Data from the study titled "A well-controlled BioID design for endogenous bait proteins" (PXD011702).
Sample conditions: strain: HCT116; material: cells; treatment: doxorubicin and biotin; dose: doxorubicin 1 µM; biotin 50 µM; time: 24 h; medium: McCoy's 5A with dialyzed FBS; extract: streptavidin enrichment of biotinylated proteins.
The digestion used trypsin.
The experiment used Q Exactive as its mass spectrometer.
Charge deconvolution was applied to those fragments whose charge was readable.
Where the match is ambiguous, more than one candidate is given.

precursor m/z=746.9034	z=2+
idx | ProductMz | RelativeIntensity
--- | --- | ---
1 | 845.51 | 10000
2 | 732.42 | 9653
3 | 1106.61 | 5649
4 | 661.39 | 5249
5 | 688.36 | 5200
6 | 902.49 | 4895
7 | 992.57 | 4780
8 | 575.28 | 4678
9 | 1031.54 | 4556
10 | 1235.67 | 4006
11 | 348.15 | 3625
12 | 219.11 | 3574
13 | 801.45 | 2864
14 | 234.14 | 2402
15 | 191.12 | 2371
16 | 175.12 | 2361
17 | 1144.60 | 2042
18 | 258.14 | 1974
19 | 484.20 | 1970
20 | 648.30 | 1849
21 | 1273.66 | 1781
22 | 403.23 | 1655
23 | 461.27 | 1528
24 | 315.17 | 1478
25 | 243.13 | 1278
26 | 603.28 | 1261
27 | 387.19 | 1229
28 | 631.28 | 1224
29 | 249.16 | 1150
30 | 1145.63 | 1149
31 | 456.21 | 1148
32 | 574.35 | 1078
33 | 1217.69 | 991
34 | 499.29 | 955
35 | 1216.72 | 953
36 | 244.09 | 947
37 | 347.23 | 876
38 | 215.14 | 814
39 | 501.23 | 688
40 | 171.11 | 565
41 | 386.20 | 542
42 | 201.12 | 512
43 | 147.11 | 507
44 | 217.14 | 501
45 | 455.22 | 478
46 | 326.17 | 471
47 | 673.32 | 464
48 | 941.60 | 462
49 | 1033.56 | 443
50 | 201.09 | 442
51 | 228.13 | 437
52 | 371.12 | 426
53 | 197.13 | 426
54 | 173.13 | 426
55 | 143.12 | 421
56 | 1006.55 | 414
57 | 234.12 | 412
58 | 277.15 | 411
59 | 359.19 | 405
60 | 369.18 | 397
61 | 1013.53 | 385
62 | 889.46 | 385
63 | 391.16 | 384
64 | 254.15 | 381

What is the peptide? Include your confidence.
SGIENFLASLNISK, 0.99

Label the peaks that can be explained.
147.11 (y1), 234.14 (y2), 347.23 (y3), 461.27 (y4), 574.35 (y5), 661.39 (y6), 732.42 (y7), 845.51 (y8), 992.57 (y9), 1106.61 (y10), 1235.67 (y11), 258.14 (b3), 387.19 (b4), 501.23 (b5), 648.30 (b6), 369.18 (b4-H2O), 484.20 (b5-NH3), 631.28 (b6-NH3), 359.19 (a4), 143.12 (int GI-CO), 171.11 (int GI), 173.13 (int SL-CO), 201.12 (int SL), 215.14 (int IE-CO), 228.13 (int LN), 243.13 (int IE), 244.09 (int EN), 315.17 (int SLN), 386.20 (int ASLN), 391.16 (int ENF)

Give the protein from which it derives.
5'-3' exoribonuclease 1 (XRN1, Q8IZH2), residues 1316 to 1329.

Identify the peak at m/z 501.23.
m/z 501.23 is identified as b5, representing the first 5 residues (SGIEN), charge 1+.